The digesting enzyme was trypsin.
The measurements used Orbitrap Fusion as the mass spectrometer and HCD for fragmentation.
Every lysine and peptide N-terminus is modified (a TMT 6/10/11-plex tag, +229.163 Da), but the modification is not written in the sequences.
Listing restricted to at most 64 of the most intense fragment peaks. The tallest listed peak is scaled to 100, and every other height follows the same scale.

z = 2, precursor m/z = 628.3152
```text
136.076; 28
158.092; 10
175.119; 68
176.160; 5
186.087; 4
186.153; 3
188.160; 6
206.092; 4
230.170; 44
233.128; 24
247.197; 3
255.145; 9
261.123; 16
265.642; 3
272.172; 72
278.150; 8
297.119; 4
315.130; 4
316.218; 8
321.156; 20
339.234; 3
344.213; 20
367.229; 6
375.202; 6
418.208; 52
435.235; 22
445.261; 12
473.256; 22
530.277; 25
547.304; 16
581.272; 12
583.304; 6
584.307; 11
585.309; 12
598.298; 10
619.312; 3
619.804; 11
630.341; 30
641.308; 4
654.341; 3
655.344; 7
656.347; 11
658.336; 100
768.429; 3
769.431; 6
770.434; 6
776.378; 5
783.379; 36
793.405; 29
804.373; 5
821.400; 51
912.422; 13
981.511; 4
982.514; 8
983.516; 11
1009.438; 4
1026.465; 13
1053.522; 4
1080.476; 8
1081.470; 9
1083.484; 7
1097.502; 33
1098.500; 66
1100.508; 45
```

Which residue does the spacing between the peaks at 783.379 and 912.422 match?
It works out to 129.043, which fits glutamate (E) (residue mass 129.043).

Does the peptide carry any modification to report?
No modification to report.

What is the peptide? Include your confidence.
1. NEGQYPYR, very strong

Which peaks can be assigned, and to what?
ion	m/z
y1 +R	175.119
y3 +PY	435.235
y4 +Y	598.298
y6 +GQ	783.379
y7 +E	912.422
b1 +N	344.213
b2 +E	473.256
b3 +G	530.277
b4 +Q	658.336
b5 +Y	821.400
y1-NH3	158.092
y2-NH3	321.156
y3-NH3	418.208
y4-NH3	581.272
b4-NH3	641.308
b5-NH3	804.373
a1	316.218
a2	445.261
a4	630.341
a5	793.405
precursor-H2O++	619.312
precursor-NH3++	619.804
GQ internal	186.087
YP-CO internal	233.128
YP internal	261.123
EGQ-H2O internal	297.119
EGQ internal	315.130
immonium Y	136.076
whole tag	230.170

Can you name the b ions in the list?
b1, b2, b3, b4 and b5.

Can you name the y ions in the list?
y1, y3, y4, y6 and y7.

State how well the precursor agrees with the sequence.
The deviation from the calculated m/z of 628.3171 is -3.0 ppm.

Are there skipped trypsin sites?
No missed sites.